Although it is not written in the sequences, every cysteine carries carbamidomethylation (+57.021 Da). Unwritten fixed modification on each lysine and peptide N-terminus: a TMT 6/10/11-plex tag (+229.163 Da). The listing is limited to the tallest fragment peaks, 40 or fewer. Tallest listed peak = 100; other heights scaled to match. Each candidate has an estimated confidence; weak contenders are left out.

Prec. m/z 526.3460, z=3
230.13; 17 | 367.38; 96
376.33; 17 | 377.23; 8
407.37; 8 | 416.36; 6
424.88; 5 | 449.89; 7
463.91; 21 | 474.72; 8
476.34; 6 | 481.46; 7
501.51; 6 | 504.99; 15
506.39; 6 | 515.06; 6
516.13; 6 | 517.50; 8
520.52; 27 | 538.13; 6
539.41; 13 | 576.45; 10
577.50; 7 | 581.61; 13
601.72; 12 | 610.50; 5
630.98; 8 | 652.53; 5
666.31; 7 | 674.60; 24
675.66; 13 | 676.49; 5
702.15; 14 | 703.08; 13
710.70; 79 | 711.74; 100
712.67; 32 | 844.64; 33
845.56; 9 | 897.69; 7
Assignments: 376.33 is y1, 367.38 is y2++, 424.88 is y3++, 481.46 is y4++, 538.13 is y5++, 581.61 is y6++, 630.98 is y7++, 416.36 is b2, 844.64 is b6, 601.72 is b7++, 520.52 is precursor-H2O+++, 845.56 is b6 isotope
Proposed peptides:
* SVSLLDKK [0.99]
Modified residues: only the fixed ones
Elemental formula: C63[13C]12H132N13[15N]3O19
Calculated mass: 1576.0168 Da
Precursor error: -0.4 ppm

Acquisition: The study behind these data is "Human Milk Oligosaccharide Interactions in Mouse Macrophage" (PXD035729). Sample species: Mus musculus. Sample details: strain: RAW 264.7; material: macrophage cells; extract: streptavidin enrichment of probe-crosslinked proteins. The proteins had been digested by trypsin. Precursor fragmentation: CID. The fragment scans are low resolution (about ±0.5 m/z).